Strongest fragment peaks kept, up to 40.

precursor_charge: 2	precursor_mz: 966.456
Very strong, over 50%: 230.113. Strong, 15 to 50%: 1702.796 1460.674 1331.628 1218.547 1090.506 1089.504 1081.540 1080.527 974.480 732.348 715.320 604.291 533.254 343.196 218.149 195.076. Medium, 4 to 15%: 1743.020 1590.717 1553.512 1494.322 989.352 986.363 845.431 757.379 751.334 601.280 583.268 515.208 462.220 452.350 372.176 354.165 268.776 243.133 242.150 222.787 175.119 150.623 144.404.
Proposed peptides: {"TQLEELEDELQAAEDAK": 0.99}
Modifications: none
Molecular formula: C80H130N20O35
Bonds covered: 13 of 16
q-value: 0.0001
Taxon: Sparus aurata
Neutral mass: 1930.897 Da
Residues the ladder does not order: T1-Q2, E14-D15, A16-K17
Peak labels: 230.113 b2, 1218.547 y11, 604.291 y6, 1331.628 y12, 343.196 b3, 1090.506 y10+i, 1089.504 y10, 1460.674 y13, 974.480 y9, 533.254 y5, 732.348 y7, 715.320 y7-17, 218.149 y2, 1702.796 y15, 583.268 b5-18, 372.176 int. LEE, 845.431 y8, 601.280 b5, 243.133 int. LE, 242.150 int. QL, 462.220 y4, 354.165 int. LEE-18

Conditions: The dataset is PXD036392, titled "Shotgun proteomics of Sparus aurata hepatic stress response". Material from Sparus aurata was analysed. Experimental condition: material: liver; trial: overcrowding; time: 54 days. Proteolytic enzyme: trypsin. Spectra were acquired on Q Exactive.